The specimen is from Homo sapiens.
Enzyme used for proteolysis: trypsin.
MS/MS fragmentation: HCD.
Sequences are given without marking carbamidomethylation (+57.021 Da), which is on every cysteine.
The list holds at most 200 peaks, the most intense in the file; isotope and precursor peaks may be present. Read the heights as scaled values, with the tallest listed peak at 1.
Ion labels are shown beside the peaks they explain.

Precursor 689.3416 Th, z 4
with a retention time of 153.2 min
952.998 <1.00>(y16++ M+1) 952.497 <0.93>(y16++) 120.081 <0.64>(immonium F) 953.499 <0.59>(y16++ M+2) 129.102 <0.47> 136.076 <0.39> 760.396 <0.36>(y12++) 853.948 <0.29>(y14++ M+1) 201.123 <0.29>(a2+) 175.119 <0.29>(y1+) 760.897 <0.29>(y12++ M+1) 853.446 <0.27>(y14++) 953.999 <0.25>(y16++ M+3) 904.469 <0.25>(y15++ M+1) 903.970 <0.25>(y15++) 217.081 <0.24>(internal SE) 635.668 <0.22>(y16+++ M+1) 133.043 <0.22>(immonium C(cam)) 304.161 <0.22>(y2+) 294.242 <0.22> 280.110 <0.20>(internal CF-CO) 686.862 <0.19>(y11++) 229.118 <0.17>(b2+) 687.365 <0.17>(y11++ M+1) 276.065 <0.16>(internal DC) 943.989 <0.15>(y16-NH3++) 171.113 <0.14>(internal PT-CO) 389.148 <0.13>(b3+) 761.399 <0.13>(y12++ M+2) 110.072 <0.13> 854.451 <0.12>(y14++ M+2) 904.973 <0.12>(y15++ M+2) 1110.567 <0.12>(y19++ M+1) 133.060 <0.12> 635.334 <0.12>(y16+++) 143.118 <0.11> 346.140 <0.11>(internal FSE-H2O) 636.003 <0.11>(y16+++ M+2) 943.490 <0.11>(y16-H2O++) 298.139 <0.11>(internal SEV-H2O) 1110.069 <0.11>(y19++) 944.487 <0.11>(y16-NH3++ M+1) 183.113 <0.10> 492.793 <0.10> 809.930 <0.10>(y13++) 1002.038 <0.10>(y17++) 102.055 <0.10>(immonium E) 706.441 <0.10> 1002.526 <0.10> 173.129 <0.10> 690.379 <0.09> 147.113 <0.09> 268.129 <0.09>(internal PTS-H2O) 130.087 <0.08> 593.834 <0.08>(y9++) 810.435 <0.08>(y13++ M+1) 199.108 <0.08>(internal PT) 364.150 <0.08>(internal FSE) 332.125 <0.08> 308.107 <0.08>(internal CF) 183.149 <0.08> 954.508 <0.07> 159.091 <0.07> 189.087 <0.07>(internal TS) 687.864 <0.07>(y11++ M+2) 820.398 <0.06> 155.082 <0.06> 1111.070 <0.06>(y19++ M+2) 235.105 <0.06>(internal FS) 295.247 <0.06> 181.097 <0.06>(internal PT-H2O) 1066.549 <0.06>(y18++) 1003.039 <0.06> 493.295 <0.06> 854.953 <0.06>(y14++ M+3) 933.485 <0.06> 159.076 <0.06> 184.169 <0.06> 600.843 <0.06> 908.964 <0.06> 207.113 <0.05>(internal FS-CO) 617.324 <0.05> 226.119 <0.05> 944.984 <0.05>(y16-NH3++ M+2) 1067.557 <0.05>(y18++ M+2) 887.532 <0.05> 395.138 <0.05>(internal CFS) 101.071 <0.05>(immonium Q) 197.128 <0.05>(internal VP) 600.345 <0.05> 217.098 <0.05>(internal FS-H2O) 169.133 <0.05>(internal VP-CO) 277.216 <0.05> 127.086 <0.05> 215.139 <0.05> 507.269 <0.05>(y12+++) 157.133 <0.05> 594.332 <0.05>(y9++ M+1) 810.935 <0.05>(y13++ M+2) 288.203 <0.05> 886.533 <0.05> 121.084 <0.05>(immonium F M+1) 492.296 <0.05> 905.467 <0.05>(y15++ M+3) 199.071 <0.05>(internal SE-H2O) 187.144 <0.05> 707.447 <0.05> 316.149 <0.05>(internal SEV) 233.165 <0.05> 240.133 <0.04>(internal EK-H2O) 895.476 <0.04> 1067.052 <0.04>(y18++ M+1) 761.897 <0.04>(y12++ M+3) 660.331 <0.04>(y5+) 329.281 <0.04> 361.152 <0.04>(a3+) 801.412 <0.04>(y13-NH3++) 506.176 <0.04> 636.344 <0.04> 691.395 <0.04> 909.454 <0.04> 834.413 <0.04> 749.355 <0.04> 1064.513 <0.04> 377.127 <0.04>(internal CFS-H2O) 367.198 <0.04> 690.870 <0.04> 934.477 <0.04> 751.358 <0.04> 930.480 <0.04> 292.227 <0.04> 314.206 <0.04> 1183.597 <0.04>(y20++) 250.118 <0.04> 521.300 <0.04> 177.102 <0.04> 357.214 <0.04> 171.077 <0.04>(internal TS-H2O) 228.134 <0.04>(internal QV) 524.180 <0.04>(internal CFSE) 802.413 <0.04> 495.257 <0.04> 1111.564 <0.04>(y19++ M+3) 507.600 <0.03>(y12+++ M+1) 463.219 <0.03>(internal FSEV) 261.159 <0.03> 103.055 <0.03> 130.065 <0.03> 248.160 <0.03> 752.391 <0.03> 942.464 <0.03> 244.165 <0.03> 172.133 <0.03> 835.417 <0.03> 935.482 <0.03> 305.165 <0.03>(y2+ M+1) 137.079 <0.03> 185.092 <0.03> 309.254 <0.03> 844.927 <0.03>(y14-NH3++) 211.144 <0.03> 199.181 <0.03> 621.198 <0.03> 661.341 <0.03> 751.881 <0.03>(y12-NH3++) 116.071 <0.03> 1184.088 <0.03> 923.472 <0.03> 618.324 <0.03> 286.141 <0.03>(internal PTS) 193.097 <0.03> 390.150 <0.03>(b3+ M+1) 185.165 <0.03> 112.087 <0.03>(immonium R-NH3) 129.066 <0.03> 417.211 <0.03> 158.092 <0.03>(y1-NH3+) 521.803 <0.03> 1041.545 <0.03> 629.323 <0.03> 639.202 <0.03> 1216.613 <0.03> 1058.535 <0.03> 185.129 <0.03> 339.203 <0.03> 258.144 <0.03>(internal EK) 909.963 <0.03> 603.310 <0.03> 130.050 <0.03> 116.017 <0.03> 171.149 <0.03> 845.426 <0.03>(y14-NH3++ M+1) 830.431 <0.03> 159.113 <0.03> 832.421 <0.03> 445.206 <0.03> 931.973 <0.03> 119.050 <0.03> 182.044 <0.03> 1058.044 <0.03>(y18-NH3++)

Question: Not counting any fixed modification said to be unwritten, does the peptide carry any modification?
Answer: No.

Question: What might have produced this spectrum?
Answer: IDCFSEVPTSVFGEKLREQVEER
Confidence in the match: 99%

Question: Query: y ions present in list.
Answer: y1, y2, y5, y9, y11, y12, y13, y14, y15, y16, y17, y18, y19 and y20.